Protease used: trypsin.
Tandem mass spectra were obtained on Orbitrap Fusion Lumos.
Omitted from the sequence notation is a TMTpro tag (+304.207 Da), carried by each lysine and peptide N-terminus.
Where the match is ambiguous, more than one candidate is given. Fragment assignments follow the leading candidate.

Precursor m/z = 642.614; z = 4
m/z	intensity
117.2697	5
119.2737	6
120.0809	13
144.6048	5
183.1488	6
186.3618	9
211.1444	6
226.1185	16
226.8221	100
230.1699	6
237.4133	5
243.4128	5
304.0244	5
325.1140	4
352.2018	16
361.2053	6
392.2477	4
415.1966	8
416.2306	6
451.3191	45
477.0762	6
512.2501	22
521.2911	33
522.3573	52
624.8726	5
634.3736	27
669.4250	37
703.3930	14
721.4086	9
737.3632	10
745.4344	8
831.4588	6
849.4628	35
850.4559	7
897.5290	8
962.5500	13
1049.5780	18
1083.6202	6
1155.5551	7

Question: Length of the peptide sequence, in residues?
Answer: It has 17 residues.

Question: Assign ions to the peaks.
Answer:
m/z 120.0809: imm(F)
m/z 183.1488: int. PL-CO
m/z 211.1444: int. PL
m/z 226.1185: int. PQ
m/z 392.2477: b1
m/z 415.1966: int. LWD
m/z 451.3191: y1
m/z 512.2501: int. PLWD
m/z 521.2911: b2
m/z 522.3573: y2
m/z 634.3736: b3
m/z 669.4250: y3
m/z 703.3930: b4-H2O
m/z 721.4086: b4
m/z 737.3632: int. PQPLWD
m/z 831.4588: b5-H2O
m/z 849.4628: b5
m/z 897.5290: y5
m/z 962.5500: b6
m/z 1049.5780: b7
m/z 1083.6202: y6

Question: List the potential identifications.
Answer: SELSQLSPQPLWDIFAK, secure

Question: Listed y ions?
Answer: y1, y2, y3, y5 and y6.

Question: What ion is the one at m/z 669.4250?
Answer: The peak at m/z 669.4250 is assigned to y3, which represents the last 3 residues (FAK), charge 1+.